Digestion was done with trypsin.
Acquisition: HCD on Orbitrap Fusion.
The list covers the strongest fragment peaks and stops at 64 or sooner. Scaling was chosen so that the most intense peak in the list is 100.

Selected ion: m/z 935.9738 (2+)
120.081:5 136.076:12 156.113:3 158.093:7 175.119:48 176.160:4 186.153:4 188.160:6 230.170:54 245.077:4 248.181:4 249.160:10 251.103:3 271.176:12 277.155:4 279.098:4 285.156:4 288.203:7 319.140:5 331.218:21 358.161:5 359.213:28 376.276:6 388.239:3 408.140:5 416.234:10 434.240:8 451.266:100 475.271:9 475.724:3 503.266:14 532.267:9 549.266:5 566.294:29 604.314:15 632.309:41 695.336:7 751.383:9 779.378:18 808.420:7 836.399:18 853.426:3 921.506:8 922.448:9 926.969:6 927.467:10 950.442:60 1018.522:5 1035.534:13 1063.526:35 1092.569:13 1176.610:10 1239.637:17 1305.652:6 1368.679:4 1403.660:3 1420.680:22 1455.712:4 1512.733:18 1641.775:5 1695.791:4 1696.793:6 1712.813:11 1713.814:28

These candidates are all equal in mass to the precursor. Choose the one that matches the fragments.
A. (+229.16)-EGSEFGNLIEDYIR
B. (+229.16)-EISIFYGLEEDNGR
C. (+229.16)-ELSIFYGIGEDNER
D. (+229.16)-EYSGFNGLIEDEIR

It's A: (+229.16)-EGSEFGNLIEDYIR. b and y ions matched: 23 for A, 4 for B, 4 for C and 6 for D.

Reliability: 99%
Explained peaks:
imm(F) 120.081
imm(Y) 136.076
y1-NH3 158.093
y1 175.119
intact tag 230.170
int. ED 245.077
int. YI-CO 249.160
int. DY-CO 251.103
y2-NH3 271.176
int. YI 277.155
int. DY 279.098
int. GNL 285.156
y2 288.203
int. FGN 319.140
a1 331.218
int. IED 358.161
b1 359.213
a2 388.239
int. EDY 408.140
b2 416.234
y3-NH3 434.240
y3 451.266
a3 475.271
b3 503.266
y4-NH3 549.266
y4 566.294
a4 604.314
b4 632.309
y5 695.336
a5 751.383
b5 779.378
y6 808.420
b6 836.399
y7 921.506
a7 922.448
parent-H2O^2 926.969
parent-NH3^2 927.467
b7 950.442
y8-NH3 1018.522
a8 1035.534
b8 1063.526
y9 1092.569
b9 1176.610
y10 1239.637
b10 1305.652
y11 1368.679
b11-NH3 1403.660
b11 1420.680
y12 1455.712
y13 1512.733